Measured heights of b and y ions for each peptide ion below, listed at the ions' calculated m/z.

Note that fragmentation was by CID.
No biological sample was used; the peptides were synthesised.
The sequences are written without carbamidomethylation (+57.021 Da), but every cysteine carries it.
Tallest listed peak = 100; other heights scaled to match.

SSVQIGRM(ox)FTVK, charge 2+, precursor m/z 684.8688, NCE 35
```text
  246.181 : 21 (y2)
  274.140 : 8 (b3)
  347.229 : 19 (y3)
  399.221 : 6 (y6^2)
  402.198 : 23 (b4)
  427.731 : 4 (y7^2)
  438.224 : 8 (b8^2)
  484.273 : 8 (y8^2)
  494.297 : 15 (y4)
  511.758 : 8 (b9^2)
  515.282 : 17 (b5)
  548.303 : 32 (y9^2)
  562.282 : 21 (b10^2)
  572.304 : 6 (b6)
  597.837 : 23 (y10^2)
  611.816 : 9 (b11^2)
  641.333 : 25 (y5)
  728.405 : 23 (b7)
  797.434 : 8 (y6)
  854.455 : 66 (y7)
  875.440 : 15 (b8)
  967.539 : 34 (y8)
  1022.509 : 30 (b9)
  1095.598 : 19 (y9)
  1123.556 : 55 (b10)
  1194.666 : 13 (y10)
  1222.625 : 100 (b11)
```

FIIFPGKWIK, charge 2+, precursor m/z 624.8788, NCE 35
```text
  260.197 : 2 (y2)
  261.160 : 39 (b2)
  364.726 : 9 (y6^2)
  374.244 : 22 (b3)
  438.261 : 5 (y7^2)
  446.276 : 5 (y3)
  494.803 : 43 (y8^2)
  521.312 : 7 (b4)
  551.826 : 9 (b9^2)
  631.393 : 2 (y5)
  728.445 : 100 (y6)
  803.481 : 1 (b7)
  875.514 : 64 (y7)
  988.598 : 59 (y8)
  989.561 : 39 (b8)
  1101.682 : 1 (y9)
  1102.645 : 10 (b9)
```

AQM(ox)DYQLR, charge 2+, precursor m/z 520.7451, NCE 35
```text
  175.119 : 6 (y1)
  200.103 : 32 (b2)
  288.203 : 13 (y2)
  347.138 : 6 (b3)
  416.262 : 16 (y3)
  421.197 : 13 (y6^2)
  462.165 : 9 (b4)
  485.227 : 19 (y7^2)
  579.325 : 18 (y4)
  625.229 : 5 (b5)
  694.352 : 36 (y5)
  753.287 : 4 (b6)
  841.387 : 100 (y6)
  866.371 : 6 (b7)
```

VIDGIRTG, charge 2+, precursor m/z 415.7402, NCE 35
```text
  177.087 : 2 (y2)
  213.160 : 38 (b2)
  328.187 : 11 (b3)
  333.188 : 8 (y3)
  366.206 : 2 (y7^2)
  378.224 : 3 (b7^2)
  385.208 : 3 (b4)
  446.272 : 3 (y4)
  498.292 : 3 (b5)
  503.294 : 16 (y5)
  618.321 : 100 (y6)
  654.393 : 3 (b6)
  731.405 : 3 (y7)
```

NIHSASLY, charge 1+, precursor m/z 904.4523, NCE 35
```text
  365.193 : 16 (b3)
  452.225 : 11 (b4)
  523.262 : 25 (b5)
  610.294 : 42 (b6)
  677.325 : 56 (y6)
  723.378 : 100 (b7)
  790.409 : 5 (y7)
```

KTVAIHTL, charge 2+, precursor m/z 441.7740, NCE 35
```text
  230.150 : 9 (b2)
  233.150 : 36 (y2)
  325.703 : 20 (b6^2)
  327.203 : 1 (y6^2)
  329.218 : 5 (b3)
  370.208 : 40 (y3)
  376.227 : 72 (b7^2)
  377.727 : 1 (y7^2)
  400.255 : 7 (b4)
  483.293 : 8 (y4)
  513.340 : 32 (b5)
  554.330 : 23 (y5)
  650.398 : 47 (b6)
  653.398 : 39 (y6)
  751.446 : 1 (b7)
  754.446 : 100 (y7)
```

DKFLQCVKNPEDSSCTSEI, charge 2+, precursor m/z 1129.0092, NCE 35
```text
  391.198 : 2 (b3)
  449.224 : 1 (y4)
  504.282 : 8 (b4)
  609.255 : 7 (y5)
  615.819 : 4 (b10^2)
  632.340 : 12 (b5)
  680.340 : 2 (b11^2)
  696.287 : 5 (y6)
  737.853 : 4 (b12^2)
  781.369 : 2 (b13^2)
  783.319 : 19 (y7)
  792.371 : 8 (b6)
  813.343 : 3 (y14^2)
  824.885 : 7 (b14^2)
  877.372 : 2 (y15^2)
  891.439 : 57 (b7)
  898.346 : 8 (y8)
  904.901 : 10 (b15^2)
  933.914 : 3 (y16^2)
  955.425 : 16 (b16^2)
  998.941 : 18 (b17^2)
  1007.448 : 4 (y17^2)
  1019.534 : 58 (b8)
  1027.388 : 4 (y9)
  1063.462 : 83 (b18^2)
  1071.496 : 61 (y18^2)
  1133.577 : 6 (b9)
  1230.630 : 2 (b10)
  1238.484 : 34 (y11)
  1359.673 : 32 (b11)
  1366.579 : 42 (y12)
  1465.647 : 12 (y13)
  1474.699 : 100 (b12)
  1561.732 : 12 (b13)
  1625.678 : 24 (y14)
  1648.764 : 13 (b14)
  1753.737 : 7 (y15)
  1808.794 : 2 (b15)
  1866.821 : 8 (y16)
```